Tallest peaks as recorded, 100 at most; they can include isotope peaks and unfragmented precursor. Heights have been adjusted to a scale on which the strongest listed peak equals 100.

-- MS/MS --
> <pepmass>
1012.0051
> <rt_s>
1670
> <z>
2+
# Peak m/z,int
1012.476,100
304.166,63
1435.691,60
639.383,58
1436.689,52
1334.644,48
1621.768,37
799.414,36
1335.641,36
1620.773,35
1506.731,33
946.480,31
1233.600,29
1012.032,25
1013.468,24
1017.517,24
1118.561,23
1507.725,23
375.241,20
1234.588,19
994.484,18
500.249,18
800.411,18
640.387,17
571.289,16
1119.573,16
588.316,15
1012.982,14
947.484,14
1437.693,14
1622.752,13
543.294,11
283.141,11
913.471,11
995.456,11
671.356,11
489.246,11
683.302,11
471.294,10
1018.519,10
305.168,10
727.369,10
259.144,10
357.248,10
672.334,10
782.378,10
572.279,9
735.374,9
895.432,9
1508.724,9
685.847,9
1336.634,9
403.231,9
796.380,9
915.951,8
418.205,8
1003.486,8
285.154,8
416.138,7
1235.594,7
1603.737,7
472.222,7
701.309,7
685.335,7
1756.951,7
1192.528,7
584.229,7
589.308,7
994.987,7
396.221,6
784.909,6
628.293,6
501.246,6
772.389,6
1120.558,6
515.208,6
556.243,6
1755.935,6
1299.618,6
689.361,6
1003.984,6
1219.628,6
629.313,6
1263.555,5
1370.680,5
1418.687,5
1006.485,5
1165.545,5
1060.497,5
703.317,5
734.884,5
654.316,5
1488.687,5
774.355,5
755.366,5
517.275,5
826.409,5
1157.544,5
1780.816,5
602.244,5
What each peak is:
b(3) 304.17
y(13) 1435.69
y(6) 639.38
y(13)+i 1436.69
y(12) 1334.64
y(15)+i 1621.77
y(7) 799.41
y(12)+i 1335.64
y(15) 1620.77
y(14) 1506.73
y(8) 946.48
y(11) 1233.60
y(9) 1017.52
y(10) 1118.56
y(14)+i 1507.73
a(4) 375.24
b(5)-NH3 500.25
y(7)+i 800.41
y(6)+i 640.39
b(6)-NH3 571.29
y(10)+i 1119.57
b(6) 588.32
y(8)+i 947.48
y(13)+2i 1437.69
int(PAN) 283.14
b(7)-H2O 671.36
y(4) 471.29
y(9)+i 1018.52
b(3)+i 305.17
y(3) 357.25
b(7)-NH3 672.33
y(7)-NH3 782.38
y(14)+2i 1508.72
y(12)+2i 1336.63
b(4) 403.23
precursor-NH3²⁺ 1003.49
int(VNA) 285.15
y(15)-NH3 1603.74
int(PANL) 396.22
b(7) 689.36
precursor-NH3²⁺+i 1003.98
b(10) 1006.49
b(11)-NH3 1060.50
b(5) 517.28
Matches:
#1 VGFVNATTDTAFC[+57.0215]PANLPK: very high, 99%
Backbone bonds with an ion: 13 of 18
Protein match: CHP (Q84BD4)
Species: Myxococcus xanthus
Precursor neutral mass: 2021.996 Da

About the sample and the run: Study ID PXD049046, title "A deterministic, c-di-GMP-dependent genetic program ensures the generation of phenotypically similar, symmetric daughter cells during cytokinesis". Sampled organism(s): Myxococcus xanthus. Sample conditions: material: cells; treatment: biotin 100 µM and cephalexin 35 µg/ml; time: 4 h; medium: 1% CTT liquid medium; extract: streptavidin enrichment of biotinylated proteins, on-bead tryptic digest. enzyme=trypsin. Spectra were acquired by HCD fragmentation; the instrument was Orbitrap Exploris 480.